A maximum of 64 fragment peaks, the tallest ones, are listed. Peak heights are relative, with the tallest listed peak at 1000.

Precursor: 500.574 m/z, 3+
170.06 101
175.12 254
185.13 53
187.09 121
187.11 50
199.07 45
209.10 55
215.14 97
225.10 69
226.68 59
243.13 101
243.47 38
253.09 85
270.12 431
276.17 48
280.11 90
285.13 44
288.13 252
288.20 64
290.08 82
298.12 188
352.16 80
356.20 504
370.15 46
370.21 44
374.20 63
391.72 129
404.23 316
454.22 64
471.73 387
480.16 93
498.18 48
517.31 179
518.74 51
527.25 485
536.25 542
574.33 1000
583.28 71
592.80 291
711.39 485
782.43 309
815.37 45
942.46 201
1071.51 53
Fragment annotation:
y1	175.12
y2	276.17
y4	404.23
y5	517.31
y6	574.33
y7	711.39
y7++	356.20
y8	782.43
y8++	391.72
y9	942.46
y9++	471.73
y10++	536.25
y11++	592.80
y10-H2O++	527.25
b2-H2O	298.12
a2	288.13
internal AH	209.10
internal IE-CO	215.14
internal IE	243.13
internal EC[Carbamidomethyl]	290.08
internal EC[Carbamidomethyl]AH	498.18
Match: EWIEC[Carbamidomethyl]AHGIGATR [almost certain, 99%]
Modifications: carbamidomethylation on C5 | Calculated monoisotopic mass: 1498.6987 Da | Intensity explained: 76% | Backbone bonds with an ion: 10 of 12 | From protein: NADH dehydrogenase [ubiquinone] iron-sulfur protein 5 (NDUFS5, A0A8U0MG39) | Protein positions: 39-51 | Precursor neutral mass: 1498.700 Da | Order not fixed by the main ion series: E1-W2, G10-A11

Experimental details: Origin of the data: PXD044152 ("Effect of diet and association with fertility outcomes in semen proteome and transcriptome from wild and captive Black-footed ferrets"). Species of origin: Mustela nigripes. Conditions of this sample: material: semen (pooled by diet group); method: C18 nanoLC 60 min, Orbitrap Exploris 480, data-dependent acquisition. Protein cleavage by trypsin.